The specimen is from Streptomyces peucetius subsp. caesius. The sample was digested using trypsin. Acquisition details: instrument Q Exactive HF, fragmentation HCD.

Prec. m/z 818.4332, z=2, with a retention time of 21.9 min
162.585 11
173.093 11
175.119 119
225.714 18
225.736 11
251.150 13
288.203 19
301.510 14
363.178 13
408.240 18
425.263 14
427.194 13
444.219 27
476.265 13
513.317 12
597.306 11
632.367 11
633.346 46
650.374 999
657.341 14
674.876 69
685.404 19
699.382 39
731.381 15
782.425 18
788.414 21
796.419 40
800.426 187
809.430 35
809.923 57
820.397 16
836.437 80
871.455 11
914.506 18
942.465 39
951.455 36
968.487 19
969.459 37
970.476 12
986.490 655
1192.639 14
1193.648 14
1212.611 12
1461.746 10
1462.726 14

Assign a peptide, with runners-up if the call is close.
TADRLKDADPQHLR
How sure: very high

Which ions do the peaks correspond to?
175.119 → y1
288.203 → y2
425.263 → y3
650.374 → y5
836.437 → y7
951.455 → y8
1192.639 → y10
674.876 → y11++
173.093 → b2
444.219 → b4
685.404 → b6
800.426 → b7
871.455 → b8
986.490 → b9
1461.746 → b13
731.381 → b13++
408.240 → y3-NH3
633.346 → y5-NH3
427.194 → b4-NH3
968.487 → b9-H2O
969.459 → b9-NH3
597.306 → b11-H2O++
809.430 → prec-H2O++
809.923 → prec-NH3++
251.150 → int(HL)
363.178 → int(PQH)
476.265 → int(PQHL)
513.317 → int(DRLK)
1193.648 → y10 M+1

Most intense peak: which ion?
m/z 650.374 is due to y5, that is, the last 5 residues (PQHLR), charge 1+.

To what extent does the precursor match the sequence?
The theoretical m/z is 818.4317, which gives an error of +1.8 ppm.